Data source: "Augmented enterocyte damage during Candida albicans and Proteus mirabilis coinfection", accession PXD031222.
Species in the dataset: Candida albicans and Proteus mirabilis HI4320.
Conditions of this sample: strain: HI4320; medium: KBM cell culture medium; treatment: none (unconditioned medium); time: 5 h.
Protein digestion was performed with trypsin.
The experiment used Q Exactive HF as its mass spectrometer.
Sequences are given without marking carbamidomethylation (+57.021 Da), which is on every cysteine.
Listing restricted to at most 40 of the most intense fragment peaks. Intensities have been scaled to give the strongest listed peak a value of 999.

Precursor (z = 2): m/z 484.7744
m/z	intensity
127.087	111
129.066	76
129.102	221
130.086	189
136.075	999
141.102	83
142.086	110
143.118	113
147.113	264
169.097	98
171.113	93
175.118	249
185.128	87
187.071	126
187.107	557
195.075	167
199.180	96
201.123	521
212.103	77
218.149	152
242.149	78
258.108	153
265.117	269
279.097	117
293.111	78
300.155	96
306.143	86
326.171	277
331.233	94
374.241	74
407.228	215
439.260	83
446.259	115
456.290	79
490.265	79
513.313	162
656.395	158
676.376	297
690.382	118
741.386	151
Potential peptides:
1. NPTPLDIAK (confident, 99%)
PTMs: none | Molecular formula: C43H73N11O14 | Precursor mass error: +0.4 ppm | Matched intensity: 33% | Backbone bonds with an ion: 6 of 8 | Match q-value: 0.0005 | Taxon: Proteus mirabilis | Precursor neutral mass: 967.534 Da
Peak identities:
| m/z | ion |
|---|---|
| 129.102 | y1-H2O |
| 130.086 | y1-NH3 |
| 147.113 | y1 |
| 195.075 | b2-NH3 |
| 201.123 | y2-NH3 |
| 212.103 | b2 |
| 218.149 | y2 |
| 300.155 | internal DIA |
| 326.171 | internal PLD |
| 331.233 | y3 |
| 446.259 | y4 |
| 656.395 | y6 |